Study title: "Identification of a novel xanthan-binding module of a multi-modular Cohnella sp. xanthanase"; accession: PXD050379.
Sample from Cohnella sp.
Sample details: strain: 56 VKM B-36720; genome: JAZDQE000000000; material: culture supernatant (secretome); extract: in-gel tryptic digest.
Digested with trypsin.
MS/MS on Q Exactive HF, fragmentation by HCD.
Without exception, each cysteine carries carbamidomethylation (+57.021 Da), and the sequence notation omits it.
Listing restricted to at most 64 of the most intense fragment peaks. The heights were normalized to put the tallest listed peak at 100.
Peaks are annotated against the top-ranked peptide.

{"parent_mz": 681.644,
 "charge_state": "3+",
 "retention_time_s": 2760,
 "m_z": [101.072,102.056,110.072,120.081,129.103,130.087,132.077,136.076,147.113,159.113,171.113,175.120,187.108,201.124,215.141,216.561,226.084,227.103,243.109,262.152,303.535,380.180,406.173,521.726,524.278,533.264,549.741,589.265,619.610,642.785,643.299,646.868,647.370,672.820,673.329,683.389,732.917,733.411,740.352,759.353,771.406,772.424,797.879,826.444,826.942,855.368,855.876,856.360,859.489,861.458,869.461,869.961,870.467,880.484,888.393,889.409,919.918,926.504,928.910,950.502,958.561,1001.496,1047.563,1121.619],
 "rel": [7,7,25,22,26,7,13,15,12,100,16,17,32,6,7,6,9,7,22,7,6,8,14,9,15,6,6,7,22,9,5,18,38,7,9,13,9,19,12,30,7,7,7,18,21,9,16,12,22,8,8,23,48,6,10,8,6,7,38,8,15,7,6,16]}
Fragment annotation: 147.113 is y1, 533.264 is y4, 759.353 is y6, 380.180 is y6²⁺, 888.393 is y7, 1001.496 is y8, 643.299 is y10²⁺, 740.352 is y12²⁺, 855.368 is y14²⁺, 928.910 is y15²⁺, 619.610 is y15³⁺, 187.108 is b2, 521.726 is b9²⁺, 642.785 is b11²⁺, 129.103 is y1-H2O, 130.087 is y1-NH3, 919.918 is y15-H2O²⁺, 159.113 is a2, 101.072 is Imm-Q, 102.056 is Imm-E, 110.072 is Imm-H, 120.081 is Imm-F, 855.876 is y14²⁺ isotope
What it could be:
1) SVFDDHGFHIEPEEQEK (prob. 99%)
Modified residues: none
Elemental formula: C90H127N23O32
Intensity explained: 45%
Source protein: Cytochrome c oxidase subunit 1 (ctaD, A0ABT6TQA1)
Residues: 581-597
Observed mass: 2041.910 Da
Stretches of unproven order: S1-V2, H6-G7, F8-H9, P12-E13, E14-E16